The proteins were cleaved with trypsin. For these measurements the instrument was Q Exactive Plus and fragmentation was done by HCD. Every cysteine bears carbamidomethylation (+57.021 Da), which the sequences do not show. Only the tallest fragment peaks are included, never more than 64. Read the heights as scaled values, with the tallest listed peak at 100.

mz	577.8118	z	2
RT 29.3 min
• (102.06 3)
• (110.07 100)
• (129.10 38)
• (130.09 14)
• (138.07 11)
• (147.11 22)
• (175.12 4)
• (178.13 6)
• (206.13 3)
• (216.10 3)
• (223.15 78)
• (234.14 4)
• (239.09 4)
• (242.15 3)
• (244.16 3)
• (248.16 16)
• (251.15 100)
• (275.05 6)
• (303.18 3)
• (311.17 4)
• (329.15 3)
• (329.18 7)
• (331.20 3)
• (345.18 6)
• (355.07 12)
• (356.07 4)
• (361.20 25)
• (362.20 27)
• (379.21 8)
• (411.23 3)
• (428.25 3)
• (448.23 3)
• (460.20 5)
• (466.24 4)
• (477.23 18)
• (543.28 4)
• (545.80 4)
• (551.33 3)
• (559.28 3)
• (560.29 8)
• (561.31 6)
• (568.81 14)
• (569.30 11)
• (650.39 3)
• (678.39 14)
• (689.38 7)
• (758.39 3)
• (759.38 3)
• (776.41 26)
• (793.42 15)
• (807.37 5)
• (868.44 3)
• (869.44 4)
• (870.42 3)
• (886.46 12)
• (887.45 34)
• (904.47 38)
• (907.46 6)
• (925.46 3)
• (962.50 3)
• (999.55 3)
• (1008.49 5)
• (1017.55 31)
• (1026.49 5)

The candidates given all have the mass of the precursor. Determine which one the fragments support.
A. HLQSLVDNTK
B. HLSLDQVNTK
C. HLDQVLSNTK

A, peptide HLQSLVDNTK. Totals of matched b and y ions: 14 for A, 9 for B and 10 for C.

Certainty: 0.99
Assignments: 110.07 Imm-H; 129.10 y1-H2O; 130.09 y1-NH3; 147.11 y1; 216.10 internal-QS; 223.15 a2; 242.15 internal-LQ; 248.16 y2; 251.15 b2; 311.17 internal-LQS-H2O; 329.15 internal-VDN; 329.18 internal-LQS; 345.18 y3-NH3; 361.20 b3-H2O; 362.20 y3; 379.21 b3; 428.25 internal-QSLV; 448.23 b4-H2O; 460.20 y4-NH3; 466.24 b4; 477.23 y4; 561.31 b5-H2O; 568.81 parent-H2O++; 569.30 parent-NH3++; 678.39 b6; 689.38 y6; 758.39 y7-H2O; 759.38 y7-NH3; 776.41 y7; 793.42 b7; 886.46 y8-H2O; 887.45 y8-NH3; 904.47 y8; 907.46 b8; 999.55 y9-H2O; 1017.55 y9